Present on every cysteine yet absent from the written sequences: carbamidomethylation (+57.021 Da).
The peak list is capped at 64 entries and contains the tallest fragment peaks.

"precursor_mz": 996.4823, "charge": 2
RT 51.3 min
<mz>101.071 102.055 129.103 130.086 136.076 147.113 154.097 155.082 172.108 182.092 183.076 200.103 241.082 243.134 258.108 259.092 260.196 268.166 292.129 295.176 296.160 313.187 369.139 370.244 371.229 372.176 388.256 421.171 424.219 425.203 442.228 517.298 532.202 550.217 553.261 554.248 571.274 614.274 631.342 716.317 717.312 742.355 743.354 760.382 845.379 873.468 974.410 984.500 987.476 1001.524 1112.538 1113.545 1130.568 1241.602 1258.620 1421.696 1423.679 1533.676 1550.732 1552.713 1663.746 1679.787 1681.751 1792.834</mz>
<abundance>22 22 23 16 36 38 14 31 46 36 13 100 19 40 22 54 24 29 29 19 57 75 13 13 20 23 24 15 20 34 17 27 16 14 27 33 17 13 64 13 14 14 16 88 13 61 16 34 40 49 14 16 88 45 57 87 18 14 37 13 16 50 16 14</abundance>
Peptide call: QAIEEYQEQIENEQLK
Chance of being right: 99%
PTMs: none | Formula: C85H134N22O33 | Calculated monoisotopic mass: 1990.9484 Da | Precursor mass error: +0.8 ppm | Share of listed intensity explained: 88% | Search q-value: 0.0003 | Observed mass: 1990.950 Da | Order not fixed by the main ion series: Q1-A2
Peak annotations:
101.071	a1
102.055	E immonium
129.103	y1-H2O
130.086	y1-NH3
136.076	Y immonium
147.113	y1
172.108	a2
182.092	b2-H2O
183.076	b2-NH3
200.103	b2
241.082	int. EE-H2O
243.134	int. IE
258.108	int. QE
259.092	int. EE
260.196	y2
292.129	int. YQ
295.176	b3-H2O
296.160	b3-NH3
313.187	b3
370.244	y3-H2O
371.229	y3-NH3
372.176	int. IEE
388.256	y3
421.171	int. EYQ
424.219	b4-H2O
425.203	b4-NH3
442.228	b4
517.298	y4
550.217	int. EEYQ
553.261	b5-H2O
554.248	b5-NH3
571.274	b5
631.342	y5
716.317	b6-H2O
717.312	b6-NH3
743.354	y6-NH3
760.382	y6
845.379	b7-NH3
873.468	y7
974.410	b8-NH3
984.500	y8-NH3
987.476	parent-H2O²⁺
1001.524	y8
1113.545	y9-NH3
1130.568	y9
1241.602	y10-NH3
1258.620	y10
1421.696	y11
1550.732	y12
1679.787	y13

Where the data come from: The origin of the sample is Bacillus amyloliquefaciens. Recorded for this sample: strain: Ba168 (CGMCC 6462); material: culture supernatant proteins; medium: inorganic nitrogen medium (glucose, ammonium sulfate); time: 72 h; extract: ammonium sulfate precipitate, tryptic digest. Peptides were generated by digestion with trypsin. Spectrometer: Q Exactive.